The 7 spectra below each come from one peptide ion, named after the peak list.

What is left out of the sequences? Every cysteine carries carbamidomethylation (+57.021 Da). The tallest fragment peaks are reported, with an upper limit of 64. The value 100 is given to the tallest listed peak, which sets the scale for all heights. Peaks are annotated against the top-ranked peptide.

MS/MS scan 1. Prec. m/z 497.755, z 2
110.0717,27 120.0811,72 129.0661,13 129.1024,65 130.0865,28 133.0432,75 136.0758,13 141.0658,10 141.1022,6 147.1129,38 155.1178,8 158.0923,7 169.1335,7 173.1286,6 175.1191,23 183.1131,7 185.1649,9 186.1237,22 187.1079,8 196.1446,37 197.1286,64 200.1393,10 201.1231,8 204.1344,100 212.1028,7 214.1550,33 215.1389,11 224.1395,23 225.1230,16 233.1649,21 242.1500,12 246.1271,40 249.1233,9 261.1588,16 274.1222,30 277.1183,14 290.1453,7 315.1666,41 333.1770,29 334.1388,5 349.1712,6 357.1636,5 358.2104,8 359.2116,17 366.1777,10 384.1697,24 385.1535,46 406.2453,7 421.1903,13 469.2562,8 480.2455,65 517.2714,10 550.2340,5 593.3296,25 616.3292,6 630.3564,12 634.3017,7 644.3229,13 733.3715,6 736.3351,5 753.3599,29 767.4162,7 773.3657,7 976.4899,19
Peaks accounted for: 147.1129 y1 +K; 204.1344 y2 +G; 333.1770 y3 +E; 480.2455 y4 +F; 593.3296 y5 +I; 753.3599 y6 +C; 242.1500 b2 +QL; 129.1024 y1-18; 130.0865 y1-17; 186.1237 y2-18; 187.1079 y2-17; 315.1666 y3-18; 736.3351 y6-17; 224.1395 b2-18; 225.1230 b2-17; 384.1697 b3-18; 385.1535 b3-17; 644.3229 b5-18; 773.3657 b6-18; 214.1550 a2; 233.1649 internal IF-28; 246.1271 internal LC-28; 249.1233 internal FE-28; 261.1588 internal IF; 274.1222 internal LC; 277.1183 internal FE; 334.1388 internal FEG; 421.1903 internal CIF; 550.2340 internal CIFE; 120.0811 Imm-F; 133.0432 Imm-C(cam)
Possible peptides:
1. QLCIFEGK, 99%
Theoretical neutral mass: 993.4954 Da; Explained intensity: 70%; Precursor neutral mass: 993.495 Da; Order not shown by the fragments: Q1-L2

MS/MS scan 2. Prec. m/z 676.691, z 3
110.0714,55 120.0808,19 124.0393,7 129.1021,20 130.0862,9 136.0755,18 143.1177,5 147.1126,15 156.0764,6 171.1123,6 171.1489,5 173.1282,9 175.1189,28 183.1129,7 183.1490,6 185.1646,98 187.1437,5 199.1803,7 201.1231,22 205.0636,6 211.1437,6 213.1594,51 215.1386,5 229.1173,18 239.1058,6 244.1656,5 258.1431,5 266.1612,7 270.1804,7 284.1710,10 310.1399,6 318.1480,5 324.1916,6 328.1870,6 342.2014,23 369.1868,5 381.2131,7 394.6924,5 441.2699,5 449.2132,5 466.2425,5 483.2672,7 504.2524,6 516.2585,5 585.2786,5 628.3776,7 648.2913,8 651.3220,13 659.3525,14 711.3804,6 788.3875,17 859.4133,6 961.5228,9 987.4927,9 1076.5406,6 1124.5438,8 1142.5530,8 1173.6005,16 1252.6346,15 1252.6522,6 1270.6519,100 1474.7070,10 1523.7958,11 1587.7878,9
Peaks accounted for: 147.1126 y1 +K; 284.1710 y2 +H; 483.2672 y4 +QA; 711.3804 y6 +LD; 961.5228 y8 +HL; 1076.5406 y9 +D; 1173.6005 y10 +P; 1270.6519 y11 +P; 1474.7070 y13 +GM(ox); 1587.7878 y14 +L; 213.1594 b2 +IV; 342.2014 b3 +E; 441.2699 b4 +V; 659.3525 b12^2+; 129.1021 y1-18; 130.0862 y1-17; 266.1612 y2-18; 466.2425 y4-17; 1252.6346 y11-18; 1523.7958 y14-64; 324.1916 b3-18; 185.1646 a2; 143.1177 internal LG-28; 171.1123 internal LG; 201.1231 internal VE-28; 205.0636 internal GM(ox); 229.1173 internal VE; 270.1804 internal VLG; 310.1399 internal PPD; 318.1480 internal LGM(ox); 328.1870 internal VEV; 110.0714 Imm-H
Possible peptides:
1. IVEVLGM(ox)PPDHLLDQAHK, 99%
Theoretical neutral mass: 2027.0510 Da; Explained intensity: 69%; Precursor neutral mass: 2027.051 Da; Order not shown by the fragments: I1-V2, G6-M7, H11-L12, L13-D14, Q15-A16

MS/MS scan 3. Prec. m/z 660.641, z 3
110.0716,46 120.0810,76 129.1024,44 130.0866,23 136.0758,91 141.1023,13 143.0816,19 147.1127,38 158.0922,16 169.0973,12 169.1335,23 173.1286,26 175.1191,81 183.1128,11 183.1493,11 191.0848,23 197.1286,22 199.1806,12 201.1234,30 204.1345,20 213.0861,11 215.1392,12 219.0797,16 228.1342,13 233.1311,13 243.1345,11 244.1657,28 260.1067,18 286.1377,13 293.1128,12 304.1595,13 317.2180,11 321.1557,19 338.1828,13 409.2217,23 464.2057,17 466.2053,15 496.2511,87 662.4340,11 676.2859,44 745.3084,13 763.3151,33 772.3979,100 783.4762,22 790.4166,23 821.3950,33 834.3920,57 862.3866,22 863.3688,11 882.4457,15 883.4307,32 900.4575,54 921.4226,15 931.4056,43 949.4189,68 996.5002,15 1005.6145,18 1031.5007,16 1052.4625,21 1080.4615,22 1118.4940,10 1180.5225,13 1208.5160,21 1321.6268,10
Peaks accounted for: 175.1191 y1 +R; 338.1828 y2 +Y; 409.2217 y3 +A; 496.2511 y4 +S; 772.3979 y6 +LY; 900.4575 y7 +Q; 1031.5007 y8 +M; 464.2057 b3 +FCR; 676.2859 b5 +PD; 763.3151 b6 +S; 862.3866 b7 +V; 949.4189 b8 +S; 1080.4615 b9 +M; 1208.5160 b10 +Q; 158.0922 y1-17; 321.1557 y2-17; 882.4457 y7-18; 883.4307 y7-17; 745.3084 b6-18; 931.4056 b8-18; 466.2053 b8-18^2+; 834.3920 a7; 921.4226 a8; 1052.4625 a9; 1180.5225 a10; 191.0848 internal SM-28; 213.0861 internal PD; 219.0797 internal SM; 260.1067 internal MQ; 120.0810 Imm-F; 136.0758 Imm-Y
Possible peptides:
1. FCRPDSVSMQLYSAYR, 99%
Theoretical neutral mass: 1978.9030 Da; Explained intensity: 64%; Precursor neutral mass: 1978.901 Da; Order not shown by the fragments: F1-R3, P4-D5, L11-Y12

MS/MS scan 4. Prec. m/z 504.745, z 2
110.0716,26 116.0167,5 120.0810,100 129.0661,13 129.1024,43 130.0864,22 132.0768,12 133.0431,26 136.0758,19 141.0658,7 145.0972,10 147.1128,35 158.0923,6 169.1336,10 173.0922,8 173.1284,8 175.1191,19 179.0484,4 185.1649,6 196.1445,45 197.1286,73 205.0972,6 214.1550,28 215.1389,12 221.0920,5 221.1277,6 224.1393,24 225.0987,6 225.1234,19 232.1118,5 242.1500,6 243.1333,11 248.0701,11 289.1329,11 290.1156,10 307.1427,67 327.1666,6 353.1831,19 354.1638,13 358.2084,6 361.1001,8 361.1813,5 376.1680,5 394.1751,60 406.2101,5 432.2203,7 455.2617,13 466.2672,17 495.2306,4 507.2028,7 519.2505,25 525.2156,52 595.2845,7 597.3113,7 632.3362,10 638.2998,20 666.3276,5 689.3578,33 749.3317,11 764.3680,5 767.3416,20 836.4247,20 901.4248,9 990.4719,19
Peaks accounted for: 147.1128 y1 +K; 307.1427 y2 +C; 394.1751 y3 +S; 525.2156 y4 +M; 638.2998 y5 +I; 767.3416 y6 +E; 242.1500 b2 +QL; 129.1024 y1-18; 130.0864 y1-17; 289.1329 y2-18; 290.1156 y2-17; 376.1680 y3-18; 507.2028 y4-18; 749.3317 y6-18; 224.1393 b2-18; 225.1234 b2-17; 353.1831 b3-18; 354.1638 b3-17; 466.2672 b4-18; 597.3113 b5-18; 214.1550 a2; 133.0431 Imm-C(cam)
Possible peptides:
1. QLEIMSCK, 99%
Theoretical neutral mass: 1007.4780 Da; Explained intensity: 46%; Precursor neutral mass: 1007.475 Da; Order not shown by the fragments: Q1-L2

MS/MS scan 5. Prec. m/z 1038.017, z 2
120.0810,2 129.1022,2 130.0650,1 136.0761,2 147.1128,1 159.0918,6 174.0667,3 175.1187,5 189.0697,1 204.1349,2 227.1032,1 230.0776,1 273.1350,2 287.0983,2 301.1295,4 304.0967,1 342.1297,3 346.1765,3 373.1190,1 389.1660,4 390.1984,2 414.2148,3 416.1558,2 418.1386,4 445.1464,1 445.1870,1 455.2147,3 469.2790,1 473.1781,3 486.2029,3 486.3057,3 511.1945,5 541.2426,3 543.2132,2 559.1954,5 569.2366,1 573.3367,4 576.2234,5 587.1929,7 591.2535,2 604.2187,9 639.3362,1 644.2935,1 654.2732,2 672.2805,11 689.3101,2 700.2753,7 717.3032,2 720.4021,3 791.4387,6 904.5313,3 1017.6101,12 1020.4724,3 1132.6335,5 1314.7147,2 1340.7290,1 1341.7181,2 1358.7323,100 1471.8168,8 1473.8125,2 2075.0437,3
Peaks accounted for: 175.1187 y1 +R; 486.3057 y4 +PTL; 573.3367 y5 +S; 720.4021 y6 +F; 791.4387 y7 +A; 904.5313 y8 +L; 1017.6101 y9 +I; 1132.6335 y10 +D; 1358.7323 y12 +PE; 1471.8168 y13 +I; 189.0697 b2 +MG; 304.0967 b3 +D; 418.1386 b4 +N; 604.2187 b5 +W; 717.3032 b6 +I; 469.2790 y4-17; 1340.7290 y12-18; 1341.7181 y12-17; 587.1929 b5-17; 700.2753 b6-17; 576.2234 a5; 689.3101 a6; 227.1032 internal PE; 230.0776 internal DN; 273.1350 internal NW-28; 287.0983 internal GDN; 301.1295 internal NW; 342.1297 internal PED; 414.2148 internal NWI; 416.1558 internal DNW; 455.2147 internal IPED; 473.1781 internal GDNW; 639.3362 internal PEDILA; 120.0810 Imm-F; 159.0918 Imm-W
Possible peptides:
1. MGDNWIPEDILAFSPTLR, 99%
Theoretical neutral mass: 2074.0194 Da; Explained intensity: 78%; Precursor neutral mass: 2074.019 Da; Order not shown by the fragments: M1-G2, P7-E8, P15-L17

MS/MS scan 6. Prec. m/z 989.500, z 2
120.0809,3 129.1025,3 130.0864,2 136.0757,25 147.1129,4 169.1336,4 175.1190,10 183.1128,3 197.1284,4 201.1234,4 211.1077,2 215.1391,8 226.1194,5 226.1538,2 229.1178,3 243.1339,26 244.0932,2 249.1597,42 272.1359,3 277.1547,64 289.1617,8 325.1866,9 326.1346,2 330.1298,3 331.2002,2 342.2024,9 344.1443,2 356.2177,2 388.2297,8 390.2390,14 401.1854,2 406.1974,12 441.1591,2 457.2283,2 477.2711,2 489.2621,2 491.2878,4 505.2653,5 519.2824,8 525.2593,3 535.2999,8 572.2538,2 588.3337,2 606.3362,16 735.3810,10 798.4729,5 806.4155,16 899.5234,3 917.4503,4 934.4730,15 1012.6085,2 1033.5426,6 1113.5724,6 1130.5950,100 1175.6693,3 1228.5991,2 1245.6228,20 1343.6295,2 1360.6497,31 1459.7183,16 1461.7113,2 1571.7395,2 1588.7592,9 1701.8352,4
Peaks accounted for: 175.1190 y1 +R; 289.1617 y2 +N; 388.2297 y3 +V; 535.2999 y4 +F; 606.3362 y5 +A; 735.3810 y6 +E; 806.4155 y7 +A; 934.4730 y8 +Q; 1033.5426 y9 +V; 1130.5950 y10 +P; 1245.6228 y11 +D; 1360.6497 y12 +D; 1459.7183 y13 +V; 1588.7592 y14 +E; 1701.8352 y15 +L; 277.1547 b2 +LY; 390.2390 b3 +L; 519.2824 b4 +E; 272.1359 y2-17; 917.4503 y8-17; 1113.5724 y10-17; 1228.5991 y11-17; 1343.6295 y12-17; 1571.7395 y14-17; 249.1597 a2; 491.2878 a4; 169.1336 internal PV-28; 197.1284 internal PV; 201.1234 internal EV-28; 211.1077 internal EV-18; 215.1391 internal LE-28; 229.1178 internal EV; 243.1339 internal LE; 325.1866 internal PVQ; 326.1346 internal EVD-18; 330.1298 internal VDD; 342.2024 internal LEV; 344.1443 internal EVD; 406.1974 internal YLE; 457.2283 internal LEVD; 505.2653 internal YLEV; 120.0809 Imm-F; 136.0757 Imm-Y
Possible peptides:
1. LYLEVDDPVQAEAFVNR, 99%
Theoretical neutral mass: 1976.9844 Da; Explained intensity: 91%; Precursor neutral mass: 1976.985 Da; Order not shown by the fragments: L1-Y2

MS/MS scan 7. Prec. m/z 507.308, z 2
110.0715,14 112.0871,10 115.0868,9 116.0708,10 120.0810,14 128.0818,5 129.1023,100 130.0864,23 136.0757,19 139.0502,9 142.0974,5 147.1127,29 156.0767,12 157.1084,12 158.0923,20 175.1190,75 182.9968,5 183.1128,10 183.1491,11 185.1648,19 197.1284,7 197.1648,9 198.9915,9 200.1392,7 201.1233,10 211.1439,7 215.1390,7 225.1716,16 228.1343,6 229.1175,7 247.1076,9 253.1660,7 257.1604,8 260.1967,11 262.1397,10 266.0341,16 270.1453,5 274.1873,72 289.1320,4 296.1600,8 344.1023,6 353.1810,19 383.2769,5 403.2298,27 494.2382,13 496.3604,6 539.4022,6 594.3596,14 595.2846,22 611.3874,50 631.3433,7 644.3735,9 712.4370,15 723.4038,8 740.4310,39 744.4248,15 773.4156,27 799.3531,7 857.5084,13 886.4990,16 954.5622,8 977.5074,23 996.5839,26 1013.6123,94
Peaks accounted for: 175.1190 y1 +R; 274.1873 y2 +V; 403.2298 y3 +E; 631.3433 y5 +LD; 744.4248 y6 +I; 857.5084 y7 +I; 383.2769 b3 +RII; 496.3604 b4 +L; 611.3874 b5 +D; 740.4310 b6 +E; 157.1084 y1-18; 158.0923 y1-17; 257.1604 y2-17; 253.1660 b2-17; 594.3596 b5-17; 723.4038 b6-17; 712.4370 a6; 1013.6123 precursor; 112.0871 Imm-R-17
Possible peptides:
1. RIILDEVR, 99%
Theoretical neutral mass: 1012.6029 Da; Explained intensity: 44%; Precursor neutral mass: 1012.601 Da; Order not shown by the fragments: none

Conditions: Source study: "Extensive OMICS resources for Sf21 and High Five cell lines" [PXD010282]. The study's record names Spodoptera frugiperda and Trichoplusia ni. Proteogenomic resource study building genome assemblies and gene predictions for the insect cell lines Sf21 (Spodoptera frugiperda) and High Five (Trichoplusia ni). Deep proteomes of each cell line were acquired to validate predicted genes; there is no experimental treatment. For digestion, trypsin was used. Where isotope peaks gave a fragment's charge, it was converted to its singly charged m/z.